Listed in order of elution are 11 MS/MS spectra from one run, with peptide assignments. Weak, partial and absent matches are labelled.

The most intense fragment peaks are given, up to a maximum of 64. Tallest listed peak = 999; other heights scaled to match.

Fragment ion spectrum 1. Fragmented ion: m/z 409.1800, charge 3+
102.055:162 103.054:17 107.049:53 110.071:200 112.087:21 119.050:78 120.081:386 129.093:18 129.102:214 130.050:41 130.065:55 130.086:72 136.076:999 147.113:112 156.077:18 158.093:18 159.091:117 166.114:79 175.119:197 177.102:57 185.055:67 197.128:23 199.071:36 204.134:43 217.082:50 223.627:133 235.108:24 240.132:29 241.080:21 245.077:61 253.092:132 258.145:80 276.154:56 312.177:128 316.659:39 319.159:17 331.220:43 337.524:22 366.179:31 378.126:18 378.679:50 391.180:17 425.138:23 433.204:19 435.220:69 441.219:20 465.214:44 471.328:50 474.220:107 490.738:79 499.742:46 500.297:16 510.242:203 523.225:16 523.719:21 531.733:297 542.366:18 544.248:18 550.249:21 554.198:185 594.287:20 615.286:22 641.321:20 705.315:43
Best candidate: YN[Deamidated]EWADDRR
ID confidence: 99%
Mods: deamidation on N2; Formula: C52H72N16O19; Bond coverage: 6 of 8; Protein: Pre-mRNA-splicing factor ATP-dependent RNA helicase PRP16 (DHX38, Q92620); Protein positions: 274-282; Protein's organism: Homo sapiens; Observed mass: 1224.518 Da
Marked peaks: 102.06 imm E, 112.09 imm R-NH3, 136.08 imm Y, 158.09 y1-NH3, 159.09 imm W, 166.11 y2++, 175.12 y1, 223.63 y3++, 316.66 y5++, 331.22 y2, 465.21 y7-H2O++, 474.22 y7++, 523.23 y8-NH3++, 531.73 y8++, 544.25 y4-NH3, 615.29 y5-NH3

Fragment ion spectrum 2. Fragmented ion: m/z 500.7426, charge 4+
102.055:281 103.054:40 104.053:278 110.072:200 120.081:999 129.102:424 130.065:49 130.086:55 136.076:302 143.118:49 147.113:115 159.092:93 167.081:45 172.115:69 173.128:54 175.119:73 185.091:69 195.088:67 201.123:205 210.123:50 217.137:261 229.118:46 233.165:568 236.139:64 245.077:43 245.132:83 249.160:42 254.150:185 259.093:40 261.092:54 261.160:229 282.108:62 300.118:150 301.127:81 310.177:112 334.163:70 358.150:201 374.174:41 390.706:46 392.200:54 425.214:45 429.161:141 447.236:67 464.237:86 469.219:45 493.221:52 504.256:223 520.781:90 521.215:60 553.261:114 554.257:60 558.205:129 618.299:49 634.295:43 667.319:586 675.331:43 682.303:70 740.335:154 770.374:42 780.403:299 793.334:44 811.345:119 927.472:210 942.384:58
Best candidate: [Acetyl]-TKPSDEEMLFIYGHYK
ID confidence: 99%
Mods: acetylation on the N-terminus; Formula: C92H134N20O28S; Bond coverage: 8 of 15; Protein: Acyl-CoA-binding protein (DBI, P07108); Protein positions: 18-33; Protein's organism: Homo sapiens; Observed mass: 1998.941 Da
Marked peaks: 102.06 imm E, 104.05 imm M, 110.07 imm H, 120.08 imm F, 129.10 y1-H2O, 130.09 y1-NH3, 136.08 imm Y, 147.11 y1, 167.08 int(PS-H2O), 185.09 int(PS), 195.09 int(GH), 217.14 int(ML-CO), 233.17 int(LF-CO), 245.08 int(DE), 245.13 int(ML), 254.15 b2-H2O, 259.09 int(EE), 261.09 int(EM), 261.16 int(LF), 282.11 int(PSD-H2O), 300.12 int(PSD), 301.13 int(HY), 310.18 y2, 334.16 y5++, 358.15 int(YGH), 374.17 int(EML), 390.71 y6++, 392.20 int(MLF), 429.16 int(PSDE), 447.24 y3, 464.24 y7++, 504.26 y4, 520.78 y8++, 521.22 int(YGHY), 553.26 b5-H2O, 558.21 int(PSDEE), 667.32 y5, 682.30 b6-H2O, 740.34 b12-NH3++, 780.40 y6, 811.35 b7-H2O, 927.47 y7, 942.38 b8-H2O

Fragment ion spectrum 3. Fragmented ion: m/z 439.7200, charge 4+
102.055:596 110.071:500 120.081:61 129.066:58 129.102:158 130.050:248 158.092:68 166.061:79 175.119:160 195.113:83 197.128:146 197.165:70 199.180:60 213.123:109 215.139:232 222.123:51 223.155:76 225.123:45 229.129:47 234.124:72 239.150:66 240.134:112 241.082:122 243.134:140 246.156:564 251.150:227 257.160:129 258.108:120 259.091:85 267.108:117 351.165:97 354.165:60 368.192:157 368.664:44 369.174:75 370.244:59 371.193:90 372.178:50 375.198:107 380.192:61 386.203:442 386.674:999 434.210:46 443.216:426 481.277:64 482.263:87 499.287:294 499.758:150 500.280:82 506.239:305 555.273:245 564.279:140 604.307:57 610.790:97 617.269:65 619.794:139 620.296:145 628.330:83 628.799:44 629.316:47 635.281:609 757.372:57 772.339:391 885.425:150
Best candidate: KQELEEILHEMEAR selected as M+1
ID confidence: 90%
Mods: none; Formula: C74H123N21O26S; Bond coverage: 12 of 13; Protein: Myosin-11 (MYH11, P35749); Protein positions: 917-930; Protein's organism: Homo sapiens; Observed mass: 1754.851 Da (M+1 peak)
Marked peaks: 102.06 imm E, 110.07 imm H, 120.08 b2-H2O++, 158.09 y1-NH3, 175.12 y1, 215.14 int(EL-CO), 223.16 int(LH-CO), 225.12 int(EL-H2O), 229.13 y2-NH3, 239.15 b2-H2O, 240.13 b2-NH3, 241.08 int(EE-H2O), 243.13 int(EL), 246.16 y2, 251.15 int(LH), 257.16 b2, 258.11 int(QE), 259.09 int(EE), 267.11 int(HE), 354.17 int(ELE-H2O), 368.19 b3-H2O, 369.17 b3-NH3, 371.19 int(QEL), 372.18 int(ELE), 375.20 y3, 380.19 int(LHE), 386.20 b3, 386.67 y6++, 434.21 y7-H2O++, 443.22 y7++, 481.28 b4-H2O, 482.26 b4-NH3, 499.29 b4, 499.76 y8++, 506.24 y4, 555.27 y9-H2O++, 564.28 y9++, 617.27 y5-H2O, 619.79 y10-H2O++, 620.30 y10-H2O++ isotope, 628.33 b5, 628.80 y10++, 635.28 y5, 757.37 b6, 772.34 y6, 885.43 y7

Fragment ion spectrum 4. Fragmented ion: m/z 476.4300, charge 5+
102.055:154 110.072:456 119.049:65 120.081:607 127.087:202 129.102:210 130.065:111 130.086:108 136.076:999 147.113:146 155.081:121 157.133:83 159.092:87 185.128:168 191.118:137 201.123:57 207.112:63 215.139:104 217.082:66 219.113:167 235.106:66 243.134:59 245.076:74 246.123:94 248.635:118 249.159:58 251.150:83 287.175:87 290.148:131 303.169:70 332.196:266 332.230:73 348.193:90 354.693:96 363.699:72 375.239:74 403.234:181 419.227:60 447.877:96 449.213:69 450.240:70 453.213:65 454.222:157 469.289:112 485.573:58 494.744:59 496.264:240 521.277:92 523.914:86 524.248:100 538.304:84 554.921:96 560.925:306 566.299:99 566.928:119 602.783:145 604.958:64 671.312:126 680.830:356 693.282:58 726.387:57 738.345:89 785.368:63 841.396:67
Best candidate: LAFAYLEDLHSEFDEQHGKK selected as M+1
ID confidence: 90%
Mods: none; Formula: C108H157N27O34; Bond coverage: 14 of 19; Protein: Vesicle-trafficking protein SEC22b (SEC22B, O75396); Protein positions: 83-102; Protein's organism: Homo sapiens; Observed mass: 2377.114 Da (M+1 peak)
Marked peaks: 102.06 imm E, 110.07 imm H, 120.08 imm F, 129.10 y1-H2O, 130.09 y1-NH3, 136.08 imm Y, 147.11 y1, 157.13 a2, 185.13 b2, 191.12 int(AF-CO), 207.11 int(AY-CO), 215.14 int(LE-CO), 217.08 int(SE), 219.11 int(AF), 235.11 int(AY), 243.13 int(LE), 245.08 int(ED), 251.15 int(LH), 290.15 int(AFA), 332.20 b3, 332.23 y3, 348.19 int(AYL), 354.69 y6-H2O++, 363.70 y6++, 375.24 a4, 403.23 b4, 447.88 y11+++, 453.21 int(AFAY), 469.29 y4, 485.57 y12+++, 494.74 y8++, 523.91 y13+++, 524.25 y13+++ isotope, 538.30 a5, 566.30 b5, 566.93 y14+++, 602.78 y10++, 671.31 y11++, 726.39 y6, 785.37 y13++

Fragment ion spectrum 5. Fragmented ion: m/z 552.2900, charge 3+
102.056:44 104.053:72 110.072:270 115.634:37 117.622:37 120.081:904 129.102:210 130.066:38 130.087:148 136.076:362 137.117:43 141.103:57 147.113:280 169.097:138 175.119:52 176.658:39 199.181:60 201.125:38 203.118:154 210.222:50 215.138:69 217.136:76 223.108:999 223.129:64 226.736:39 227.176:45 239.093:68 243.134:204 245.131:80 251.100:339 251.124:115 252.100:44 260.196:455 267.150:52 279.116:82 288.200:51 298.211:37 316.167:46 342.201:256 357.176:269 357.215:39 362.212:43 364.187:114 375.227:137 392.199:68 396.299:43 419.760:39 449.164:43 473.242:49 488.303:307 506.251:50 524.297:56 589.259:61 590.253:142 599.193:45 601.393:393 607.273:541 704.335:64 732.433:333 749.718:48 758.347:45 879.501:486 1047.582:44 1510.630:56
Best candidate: SYLENPAFMLLDLK selected as M+1
ID confidence: 90%
Mods: none; Formula: C77H120N16O22S; Bond coverage: 11 of 13; Protein: Lipoamide acyltransferase component of branched-chain alpha-keto acid dehydrogenase complex, mitochondrial (DBT, P11182); Protein positions: 469-482; Protein's organism: Homo sapiens; Observed mass: 1653.848 Da (M+1 peak)
Marked peaks: 102.06 imm E, 104.05 imm M, 120.08 imm F, 129.10 y1-H2O, 130.09 y1-NH3, 136.08 imm Y, 141.10 int(PA-CO), 147.11 y1, 169.10 int(PA), 199.18 int(LL-CO), 215.14 int(LE-CO), 217.14 int(ML-CO), 223.11 a2, 227.18 int(LL), 243.13 int(LE), 245.13 int(ML), 251.10 b2, 251.12 int(FM-CO), 260.20 y2, 279.12 int(FM), 316.17 int(PAF), 342.20 int(LLD), 357.18 int(LEN), 357.22 y3-H2O, 364.19 b3, 375.23 y3, 392.20 int(FML), 473.24 int(MLLD), 488.30 y4, 524.30 y9++, 589.26 b5-H2O, 590.25 b5-NH3, 601.39 y5, 607.27 b5, 704.34 b6, 732.43 y6, 758.35 b7-NH3, 879.50 y7, 1047.58 y9

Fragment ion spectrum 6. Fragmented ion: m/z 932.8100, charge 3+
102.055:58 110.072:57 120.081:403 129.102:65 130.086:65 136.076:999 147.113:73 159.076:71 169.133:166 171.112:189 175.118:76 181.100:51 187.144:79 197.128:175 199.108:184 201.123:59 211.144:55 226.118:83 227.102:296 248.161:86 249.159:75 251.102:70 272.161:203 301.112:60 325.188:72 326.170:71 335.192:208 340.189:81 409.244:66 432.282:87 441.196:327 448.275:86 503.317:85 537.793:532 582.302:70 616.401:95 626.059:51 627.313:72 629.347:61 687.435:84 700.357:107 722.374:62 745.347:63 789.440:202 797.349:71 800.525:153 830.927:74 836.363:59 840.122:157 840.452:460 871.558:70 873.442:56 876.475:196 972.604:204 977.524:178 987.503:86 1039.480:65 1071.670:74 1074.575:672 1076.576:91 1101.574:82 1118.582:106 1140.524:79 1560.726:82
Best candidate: TGIFPLNFVEPVEDYPTSGANVLSTK selected as M+1
ID confidence: 90%
Mods: none; Formula: C128H195N29O41; Bond coverage: 11 of 25; Protein: SH3 domain-containing protein 19 (SH3D19, Q5HYK7); Protein positions: 617-642; Protein's organism: Homo sapiens; Observed mass: 2795.408 Da (M+1 peak)
Marked peaks: 102.06 imm E, 120.08 imm F, 129.10 y1-H2O, 130.09 y1-NH3, 136.08 imm Y, 147.11 y1, 159.08 b2, 169.13 int(PV-CO), 171.11 int(GI), 197.13 int(PV), 199.11 int(PT), 201.12 int(LS), 211.14 int(PL), 227.10 int(EP), 248.16 y2, 272.16 b3, 325.19 int(PLN), 326.17 int(VEP), 335.19 y3, 441.20 int(PVED), 448.28 y4, 537.79 y11++, 789.44 y8, 873.44 b8-NH3, 876.48 y9, 977.52 y10, 1074.58 y11, 1101.57 b10-NH3, 1118.58 b10

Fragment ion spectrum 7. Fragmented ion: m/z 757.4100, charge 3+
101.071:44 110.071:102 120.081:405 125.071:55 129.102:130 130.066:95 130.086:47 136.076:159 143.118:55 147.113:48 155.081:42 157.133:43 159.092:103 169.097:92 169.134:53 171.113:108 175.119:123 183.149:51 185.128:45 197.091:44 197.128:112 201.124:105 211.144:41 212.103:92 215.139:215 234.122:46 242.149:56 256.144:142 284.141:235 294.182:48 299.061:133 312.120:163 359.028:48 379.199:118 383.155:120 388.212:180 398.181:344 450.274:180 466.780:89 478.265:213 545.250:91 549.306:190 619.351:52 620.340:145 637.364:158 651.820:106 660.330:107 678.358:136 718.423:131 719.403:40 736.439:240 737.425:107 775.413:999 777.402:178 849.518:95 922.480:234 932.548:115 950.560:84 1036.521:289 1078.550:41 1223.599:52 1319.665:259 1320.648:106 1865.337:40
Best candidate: QPIGVAAVITPWNFPSAMITR selected as M+1
ID confidence: 90%
Mods: none; Formula: C105H165N27O27S; Bond coverage: 9 of 20; Protein: Succinate-semialdehyde dehydrogenase, mitochondrial (ALDH5A1, P51649); Protein positions: 193-213; Protein's organism: Homo sapiens; Observed mass: 2269.208 Da (M+1 peak)
Marked peaks: 101.07 a1, 120.08 imm F, 143.12 int(IG-CO), 159.09 imm W, 171.11 int(IG), 175.12 y1, 183.15 int(PI-CO), 197.13 int(IT-H2O), 211.14 int(PI), 215.14 int(IT), 242.15 int(VAA), 256.14 int(PW-CO), 284.14 int(PW), 379.20 b4-NH3, 388.21 y7++, 398.18 int(PWN), 478.27 b5-NH3, 545.25 int(PWNF), 549.31 b6-NH3, 619.35 b7-H2O, 620.34 b7-NH3, 637.36 b7, 651.82 y11-NH3++, 660.33 y11++, 678.36 y6, 718.42 b8-H2O, 719.40 b8-NH3, 736.44 b8, 775.41 y7, 849.52 b9, 922.48 y8, 932.55 b10-H2O, 950.56 b10, 1036.52 y9, 1319.67 y11

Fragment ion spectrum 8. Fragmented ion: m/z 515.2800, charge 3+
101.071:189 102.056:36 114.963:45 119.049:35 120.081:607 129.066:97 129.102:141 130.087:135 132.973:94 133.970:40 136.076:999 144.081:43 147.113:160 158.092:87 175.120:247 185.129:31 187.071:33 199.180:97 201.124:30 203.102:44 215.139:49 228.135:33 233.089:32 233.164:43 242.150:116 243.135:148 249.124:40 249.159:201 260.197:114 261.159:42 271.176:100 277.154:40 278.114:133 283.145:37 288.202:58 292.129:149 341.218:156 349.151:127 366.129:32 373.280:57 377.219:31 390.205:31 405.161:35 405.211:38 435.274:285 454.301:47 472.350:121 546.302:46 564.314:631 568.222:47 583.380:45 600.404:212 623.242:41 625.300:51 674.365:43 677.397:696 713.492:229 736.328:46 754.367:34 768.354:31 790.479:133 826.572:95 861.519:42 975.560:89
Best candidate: GAYIYNALIEFIR selected as M+1
ID confidence: 90%
Mods: none; Formula: C74H111N17O19; Bond coverage: 11 of 12; Protein: Threonine--tRNA ligase 1, cytoplasmic (TARS1, P26639); Protein positions: 349-361; Protein's organism: Homo sapiens; Observed mass: 1542.818 Da (M+1 peak)
Marked peaks: 101.07 a2, 102.06 imm E, 120.08 imm F, 129.07 b2, 136.08 imm Y, 158.09 y1-NH3, 175.12 y1, 185.13 int(AL), 215.14 int(IE-CO), 233.16 int(FI-CO), 243.14 int(IE), 249.16 int(YI-CO), 261.16 int(FI), 271.18 y2-NH3, 277.15 int(YI), 278.11 int(YN), 288.20 y2, 292.13 b3, 349.15 int(YNA), 377.22 a4, 390.21 int(IEF), 405.21 b4, 435.27 y3, 546.30 y4-H2O, 564.31 y4, 677.40 y5, 736.33 b7-NH3, 790.48 y6, 861.52 y7, 975.56 y8

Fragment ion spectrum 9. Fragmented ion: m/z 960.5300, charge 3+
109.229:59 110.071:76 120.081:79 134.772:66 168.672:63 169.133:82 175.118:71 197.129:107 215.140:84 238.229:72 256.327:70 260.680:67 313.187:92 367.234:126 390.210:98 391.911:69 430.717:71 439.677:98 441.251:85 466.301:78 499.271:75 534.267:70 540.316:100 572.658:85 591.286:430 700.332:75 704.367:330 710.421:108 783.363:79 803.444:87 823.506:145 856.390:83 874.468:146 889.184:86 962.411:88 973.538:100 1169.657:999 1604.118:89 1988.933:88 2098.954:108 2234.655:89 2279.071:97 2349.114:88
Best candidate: ALQQVLGLSEALDSGQVPVVAVLGSGGGTR selected as M+1
ID confidence: 90%
Mods: none; Formula: C124H212N36O42; Bond coverage: 14 of 29; Protein: Cytosolic phospholipase A2 zeta (PLA2G4F, Q68DD2); Protein positions: 338-367; Protein's organism: Homo sapiens; Observed mass: 2878.568 Da (M+1 peak)
Marked peaks: 169.13 int(VP-CO), 175.12 y1, 197.13 int(VP), 313.19 b3, 367.23 int(PVVA), 390.21 y4, 441.25 b4, 466.30 int(PVVAV), 534.27 y6, 540.32 b5, 591.29 y7, 704.37 y8, 710.42 b7, 803.44 y9, 823.51 b8, 874.47 y10, 973.54 y11, 1169.66 y13

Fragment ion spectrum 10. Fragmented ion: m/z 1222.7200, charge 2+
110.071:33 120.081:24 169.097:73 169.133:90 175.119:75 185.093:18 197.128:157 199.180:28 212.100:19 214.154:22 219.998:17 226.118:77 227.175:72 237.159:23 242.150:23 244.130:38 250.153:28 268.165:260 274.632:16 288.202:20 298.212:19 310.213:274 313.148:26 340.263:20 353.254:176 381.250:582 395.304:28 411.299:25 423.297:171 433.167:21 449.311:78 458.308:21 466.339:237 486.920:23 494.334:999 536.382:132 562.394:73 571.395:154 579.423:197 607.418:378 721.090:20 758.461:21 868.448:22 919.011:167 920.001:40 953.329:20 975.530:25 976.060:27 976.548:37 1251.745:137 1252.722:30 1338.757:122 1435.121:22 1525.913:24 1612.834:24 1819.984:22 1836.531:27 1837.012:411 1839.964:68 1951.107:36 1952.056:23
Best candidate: APVIIIPQSSVSPNAVIADLGLIR selected as M+1
ID confidence: 90%
Mods: none; Formula: C111H191N29O32; Bond coverage: 10 of 23; Protein: Intermembrane lipid transfer protein VPS13C (VPS13C, Q709C8); Protein positions: 1762-1785; Protein's organism: Homo sapiens; Observed mass: 2443.425 Da (M+1 peak)
Marked peaks: 169.10 b2, 169.13 int(PV-CO), 175.12 y1, 185.09 int(SP), 197.13 int(PV), 199.18 int(II-CO), 226.12 int(PQ), 227.18 int(II), 250.15 b3-H2O, 268.17 b3, 288.20 y2, 310.21 int(PVI), 313.15 int(PQS), 353.25 a4, 381.25 b4, 423.30 int(PVII), 458.31 y4, 466.34 a5, 494.33 b5, 536.38 int(PVIII), 571.40 y5, 579.42 a6, 607.42 b6, 919.01 y18++, 1251.75 y12, 1819.98 y18-NH3, 1837.01 y18

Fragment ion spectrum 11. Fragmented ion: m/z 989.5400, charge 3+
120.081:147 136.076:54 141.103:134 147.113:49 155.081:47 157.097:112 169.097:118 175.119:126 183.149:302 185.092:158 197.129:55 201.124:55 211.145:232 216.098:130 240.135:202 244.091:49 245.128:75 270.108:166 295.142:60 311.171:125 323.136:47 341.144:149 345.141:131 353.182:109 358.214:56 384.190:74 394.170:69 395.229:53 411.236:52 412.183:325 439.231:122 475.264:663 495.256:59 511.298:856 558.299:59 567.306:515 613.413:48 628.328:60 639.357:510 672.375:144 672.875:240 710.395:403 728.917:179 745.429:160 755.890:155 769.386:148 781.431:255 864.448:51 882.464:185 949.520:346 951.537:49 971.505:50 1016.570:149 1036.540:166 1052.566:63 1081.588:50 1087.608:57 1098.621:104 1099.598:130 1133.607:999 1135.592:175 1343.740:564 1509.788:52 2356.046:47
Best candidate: GPDAAPFLLGLLTNELPLPSPAAAGAPPAAR selected as M+1
ID confidence: 45%
Not ruled out: GPDAAPFLLGLLTN[Deamidated]ELPLPSPAAAGAPPAAR - 45%
The 1 Da shift has two readings: isotope or deamidation.
Protein: Iron-sulfur cluster assembly factor IBA57, mitochondrial (IBA57, Q5T440); Protein positions: 63-93; Protein's organism: Homo sapiens; Observed mass: 2965.598 Da (M+1 peak)
Marked peaks (first sequence): 120.08 imm F, 141.10 int(AP-CO), 155.08 b2, 157.10 int(PS-CO), 169.10 int(AP), 175.12 y1, 183.15 int(LP-CO), 185.09 int(PS), 211.15 int(LP), 216.10 int(TN), 240.14 int(AAP), 244.09 int(NE), 245.13 int(PF), 270.11 b3, 311.17 int(PAAA), 323.14 b4-H2O, 341.14 b4, 345.14 int(TNE), 353.18 int(PSPA), 358.21 int(PFL), 384.19 a5, 394.17 b5-H2O, 395.23 int(PLPS), 412.18 b5, 439.23 int(PAAAGA), 475.26 y11++, 495.26 int(PSPAAA), 511.30 y5, 558.30 y13-H2O++, 567.31 y13++, 639.36 y7, 672.38 y15++, 672.88 y15++ isotope, 710.40 y8, 728.92 y16++, 769.39 b8, 781.43 y9, 882.46 b9, 949.52 y11, 1133.61 y13, 1343.74 y15, 1509.79 b15

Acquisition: Species sampled: Homo sapiens. Sample details: material: prostate tissue, formalin-fixed paraffin-embedded; method: Super-SILAC spike-in standard, SAX fractionation, Q Exactive; extract: whole cell protein extract, FASP digest. Proteolysis: trypsin. Method used for fragmentation: HCD.